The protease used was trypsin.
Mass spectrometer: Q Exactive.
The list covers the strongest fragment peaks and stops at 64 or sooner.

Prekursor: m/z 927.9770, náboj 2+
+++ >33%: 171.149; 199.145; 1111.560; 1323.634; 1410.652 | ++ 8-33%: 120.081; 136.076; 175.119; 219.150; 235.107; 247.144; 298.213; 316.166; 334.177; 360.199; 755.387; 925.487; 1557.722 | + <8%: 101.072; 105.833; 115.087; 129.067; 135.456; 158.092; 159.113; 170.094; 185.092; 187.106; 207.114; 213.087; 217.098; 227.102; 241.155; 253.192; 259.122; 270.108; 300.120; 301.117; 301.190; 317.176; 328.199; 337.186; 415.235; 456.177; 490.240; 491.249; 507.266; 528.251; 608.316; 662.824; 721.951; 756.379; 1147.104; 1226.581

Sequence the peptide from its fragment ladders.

The precursor ion at m/z 927.9770 carries charge 2+, so its neutral mass is 1853.939 Da.

In the y series, reading runs from the C-terminus and begins at water plus a proton (19.018):
y1 175.119: +156.101 = R
y3 360.199: +185.080 = possibly A + N, or G + Q (order not shown)
y4 507.266: +147.067 = F
y5 608.316: +101.050 = T
y6 755.387: +147.071 = F
y8 925.487: +170.100 = possibly A + V, or G + L/I (order not shown)
y? 1111.560: +186.073 = possibly W, or A + D, or E + G (order not shown)
y? 1226.581: +115.021 = D
y? 1323.634: +97.053 = P
y? 1410.652: +87.018 = S
y? 1557.722: +147.070 = F
Step from the last y ion to MH+: 297.22 = an unresolved gap

b ions read from the N-terminal end; the starting point is a proton (1.007):
b2 199.145: +198.138 = possibly V + V
b3 298.213: +99.068 = V

Sequence with mass gaps: <gap 198.138>VFSPD<gap 186.073><gap 170.100>FTF<gap 185.080>R.

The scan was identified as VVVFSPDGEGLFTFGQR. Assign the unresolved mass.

198.138 Da is VV, whose residues add up to 198.137.
186.073 Da is GE, whose residues add up to 186.064.
170.100 Da is GL, whose residues add up to 170.106.
185.080 Da is GQ, whose residues add up to 185.080.
Total: 1853.931 Da calculated, 1853.939 Da from the precursor.

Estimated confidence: confident
Fragment assignments: 101.07 immonium Q; 120.08 immonium F; 158.09 y1-NH3; 171.15 a2; 175.12 y1; 185.09 internal SP; 199.15 b2; 207.11 internal FS-CO; 213.09 internal PD; 217.10 internal FS-H2O; 219.15 internal VF-CO; 235.11 internal FS; 247.14 internal VF; 270.11 internal PDG; 298.21 b3; 300.12 internal SPD; 316.17 internal VFS-H2O; 334.18 internal VFS; 360.20 y3; 490.24 y4-NH3; 507.27 y4; 608.32 y5; 755.39 y6; 925.49 y8; 1111.56 y10; 1226.58 y11; 1323.63 y12; 1410.65 y13; 1557.72 y14